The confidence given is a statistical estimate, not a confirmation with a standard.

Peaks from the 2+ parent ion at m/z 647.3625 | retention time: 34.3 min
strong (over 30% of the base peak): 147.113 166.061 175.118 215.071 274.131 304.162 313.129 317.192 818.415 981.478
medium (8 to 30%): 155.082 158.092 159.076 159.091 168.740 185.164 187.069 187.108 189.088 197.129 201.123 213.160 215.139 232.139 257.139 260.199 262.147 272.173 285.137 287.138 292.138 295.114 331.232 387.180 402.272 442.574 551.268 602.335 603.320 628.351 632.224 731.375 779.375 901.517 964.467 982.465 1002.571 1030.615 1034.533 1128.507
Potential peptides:
1) GPHTSAEVIAALK: very high
Monoisotopic mass: 1292.7089 Da
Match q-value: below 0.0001
Protein's organism: Mycobacterium tuberculosis
Observed mass: 1292.710 Da
Assigned peaks: 147.113 -> y1, 274.131 -> b3-H2O, 260.199 -> y2, 292.138 -> b3, 331.232 -> y3, 1002.571 -> y10, 779.375 -> b8, 1034.533 -> b11, 155.082 -> b2, 551.268 -> b6, 402.272 -> y4

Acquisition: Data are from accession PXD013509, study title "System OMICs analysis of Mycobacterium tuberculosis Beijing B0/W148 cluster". Sample origin: Mycobacterium tuberculosis. Recorded for this sample: material: cells; medium: Middlebrook 7H9 with OADC; extract: whole-cell lysate, in-gel trypsin digest. For digestion, trypsin was used. Data were collected on Q Exactive.